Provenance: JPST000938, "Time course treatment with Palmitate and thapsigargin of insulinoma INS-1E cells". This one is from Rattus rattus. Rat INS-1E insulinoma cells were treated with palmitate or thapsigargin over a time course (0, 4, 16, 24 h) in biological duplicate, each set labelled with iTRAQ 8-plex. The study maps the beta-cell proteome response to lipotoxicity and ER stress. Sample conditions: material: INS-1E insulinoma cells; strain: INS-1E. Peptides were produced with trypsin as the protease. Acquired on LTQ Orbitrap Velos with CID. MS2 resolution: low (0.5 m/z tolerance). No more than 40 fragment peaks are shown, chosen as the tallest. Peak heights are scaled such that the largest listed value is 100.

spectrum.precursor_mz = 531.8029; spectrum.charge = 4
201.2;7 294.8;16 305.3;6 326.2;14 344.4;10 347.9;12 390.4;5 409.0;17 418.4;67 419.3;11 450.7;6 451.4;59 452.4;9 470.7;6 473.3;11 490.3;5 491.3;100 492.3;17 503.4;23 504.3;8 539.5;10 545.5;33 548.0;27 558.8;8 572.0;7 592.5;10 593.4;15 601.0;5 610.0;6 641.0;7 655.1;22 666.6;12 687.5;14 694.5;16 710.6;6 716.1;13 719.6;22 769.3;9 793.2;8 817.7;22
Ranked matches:
1. [iTRAQ8plex]-SVPVEGESELVTAAK[iTRAQ8plex] 99%
Modified residues: an iTRAQ 8-plex tag on the N-terminus and an iTRAQ 8-plex tag on K15; Calculated mass: 2123.1935 Da; Precursor error: -5.2 ppm; Observed mass: 2123.182 Da; Order taken from the database: S1-V2, G6-S8
Assignments: 294.8 -> b3++; 344.4 -> b4++; 347.9 -> y4++; 409.0 -> b5++; 451.4 -> y1; 452.4 -> y1 M+1; 473.3 -> b2-H2O; 491.3 -> b2; 492.3 -> b2 M+1; 545.5 -> b8++; 593.4 -> y3; 601.0 -> b9-H2O++; 610.0 -> b9++; 655.1 -> y10++; 666.6 -> b10++; 687.5 -> b4; 694.5 -> y4; 710.6 -> y11-H2O++; 716.1 -> b11++; 719.6 -> y11++; 769.3 -> y12++; 793.2 -> b13-H2O++; 817.7 -> y13++